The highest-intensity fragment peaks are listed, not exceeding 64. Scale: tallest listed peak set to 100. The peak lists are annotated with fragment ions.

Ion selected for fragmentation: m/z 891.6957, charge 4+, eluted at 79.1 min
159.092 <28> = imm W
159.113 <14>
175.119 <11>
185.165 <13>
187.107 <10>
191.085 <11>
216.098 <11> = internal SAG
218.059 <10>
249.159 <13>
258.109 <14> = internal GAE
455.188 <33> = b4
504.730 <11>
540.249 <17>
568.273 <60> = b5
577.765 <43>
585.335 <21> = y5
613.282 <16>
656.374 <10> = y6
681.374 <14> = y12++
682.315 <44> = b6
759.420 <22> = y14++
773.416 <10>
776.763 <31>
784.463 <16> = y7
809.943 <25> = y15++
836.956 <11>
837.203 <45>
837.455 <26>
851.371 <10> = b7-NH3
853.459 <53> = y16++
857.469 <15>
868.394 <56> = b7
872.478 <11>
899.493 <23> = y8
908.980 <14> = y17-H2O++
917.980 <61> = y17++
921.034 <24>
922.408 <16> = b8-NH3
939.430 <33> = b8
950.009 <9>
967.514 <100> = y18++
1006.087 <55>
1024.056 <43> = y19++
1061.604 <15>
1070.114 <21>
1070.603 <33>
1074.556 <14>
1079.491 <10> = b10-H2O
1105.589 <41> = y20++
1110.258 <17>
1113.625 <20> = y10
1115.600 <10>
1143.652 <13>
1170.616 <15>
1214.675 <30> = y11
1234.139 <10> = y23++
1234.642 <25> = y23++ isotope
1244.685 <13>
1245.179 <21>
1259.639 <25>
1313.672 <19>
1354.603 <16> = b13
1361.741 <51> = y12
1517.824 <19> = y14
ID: (cam)-DPANINWASAGAEYIVESTGVFTTIDKASTHLK
Confidence: 70%
Other possibilities: none in contention

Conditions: The sample was sourced from Drosophila melanogaster. Experimental condition: material: ovary; genotype: transgenic Zucchini-TurboID; treatment: bait: Zucchini-TurboID; extract: streptavidin-enriched biotinylated peptides. The proteins underwent trypsin digestion. Recorded with HCD fragmentation (instrument: Orbitrap Eclipse).